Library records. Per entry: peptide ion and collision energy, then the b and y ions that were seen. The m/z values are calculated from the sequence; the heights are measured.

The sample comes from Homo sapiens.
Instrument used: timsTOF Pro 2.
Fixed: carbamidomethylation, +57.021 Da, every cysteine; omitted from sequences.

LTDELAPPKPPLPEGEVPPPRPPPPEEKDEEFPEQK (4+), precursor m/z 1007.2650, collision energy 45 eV
```text
1) 459.209   0.43 b4
2) 501.267   0.33 y4
3) 572.293   0.63 b5
4) 643.330   0.86 b6
5) 648.335   0.23 y5
6) 740.383   0.19 b7
7) 777.378   0.33 y6
8) 842.943   0.18 b16(2+)
9) 892.477   0.27 b17(2+)
10) 898.423   0.37 y15(2+)
11) 906.420   0.21 y7
12) 965.530   0.28 b9
13) 1021.447   0.46 y8
14) 1025.000   0.53 y17(2+)
15) 1073.526   0.20 y18(2+)
16) 1122.053   1.00 y19(2+)
17) 1159.636   0.30 b11
18) 1171.587   0.21 y20(2+)
19) 1236.108   0.34 y21(2+)
20) 1264.619   0.40 y22(2+)
21) 1272.720   0.11 b12
22) 1278.585   0.07 y10
23) 1377.667   0.04 y24(2+)
```

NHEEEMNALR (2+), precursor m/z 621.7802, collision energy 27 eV
```text
1) 252.109   0.73 b2
2) 381.152   0.98 b3
3) 473.283   0.28 y4
4) 510.194   0.86 b4
5) 604.324   0.79 y5
6) 639.237   0.57 b5
7) 733.366   1.00 y6
8) 770.277   0.76 b6
9) 862.409   0.62 y7
10) 884.320   0.69 b7
11) 955.357   0.48 b8
12) 991.451   0.46 y8
13) 1068.442   0.54 b9
```

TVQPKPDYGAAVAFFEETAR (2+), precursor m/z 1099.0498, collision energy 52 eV
```text
1) 329.182   1.00 b3
2) 476.246   0.56 y4
3) 752.357   0.81 y6
4) 766.409   0.68 b7
5) 899.426   0.67 y7
6) 970.463   0.42 y8
7) 1057.531   0.39 b10
8) 1211.605   0.53 y11
9) 1268.627   0.12 y12
10) 1431.690   0.24 y13
```

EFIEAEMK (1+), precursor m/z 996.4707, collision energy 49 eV
```text
1) 478.233   1.00 y4
2) 590.282   0.57 b5
3) 607.276   0.53 y5
4) 719.325   0.89 b6
5) 720.360   0.65 y6
6) 850.365   0.34 b7
```